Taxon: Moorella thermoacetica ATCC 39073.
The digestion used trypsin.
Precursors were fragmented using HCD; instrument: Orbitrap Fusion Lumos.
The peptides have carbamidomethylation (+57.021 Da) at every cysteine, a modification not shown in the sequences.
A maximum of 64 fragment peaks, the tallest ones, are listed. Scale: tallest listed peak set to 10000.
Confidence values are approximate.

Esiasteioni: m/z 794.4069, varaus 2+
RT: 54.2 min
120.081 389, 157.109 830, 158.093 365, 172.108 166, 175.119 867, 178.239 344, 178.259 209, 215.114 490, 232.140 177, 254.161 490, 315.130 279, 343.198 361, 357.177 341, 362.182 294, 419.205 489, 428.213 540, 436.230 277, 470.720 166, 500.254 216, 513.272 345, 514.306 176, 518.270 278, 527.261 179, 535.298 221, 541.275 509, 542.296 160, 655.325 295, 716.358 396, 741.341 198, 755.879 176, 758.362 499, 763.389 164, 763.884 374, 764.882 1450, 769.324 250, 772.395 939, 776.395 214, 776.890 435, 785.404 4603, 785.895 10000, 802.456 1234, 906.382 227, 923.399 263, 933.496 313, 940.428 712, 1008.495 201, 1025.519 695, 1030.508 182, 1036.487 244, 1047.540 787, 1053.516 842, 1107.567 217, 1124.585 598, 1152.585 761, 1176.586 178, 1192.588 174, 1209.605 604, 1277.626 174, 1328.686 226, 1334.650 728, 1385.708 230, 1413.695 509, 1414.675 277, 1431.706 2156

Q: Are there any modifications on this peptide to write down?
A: No modifications to list.

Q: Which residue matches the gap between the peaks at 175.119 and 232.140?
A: The two peaks differ by 57.021; this matches glycine (G), residue mass 57.021.

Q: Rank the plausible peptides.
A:
- RPGTENMPGIVGFGR: 99%

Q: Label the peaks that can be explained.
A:
120.081 → imm(F)
157.109 → y1-H2O
158.093 → y1-NH3
175.119 → y1
215.114 → y2-NH3
232.140 → y2
254.161 → b2
362.182 → y3-NH3
419.205 → y4-NH3
436.230 → y4
470.720 → b9^2+
518.270 → y5-NH3
527.261 → b10^2+
535.298 → y5
541.275 → b5
716.358 → y14^2+
769.324 → b7-NH3
785.404 → precursor-H2O^2+
785.895 → precursor-NH3^2+
802.456 → y8
923.399 → b9-NH3
933.496 → y9
940.428 → b9
1025.519 → a10
1030.508 → y10-NH3
1036.487 → b10-NH3
1047.540 → y10
1053.516 → b10
1124.585 → a11
1152.585 → b11
1176.586 → y11
1192.588 → b12-NH3
1209.605 → b12
1277.626 → y12
1334.650 → y13
1385.708 → a14
1413.695 → b14
1414.675 → y14-NH3
1431.706 → y14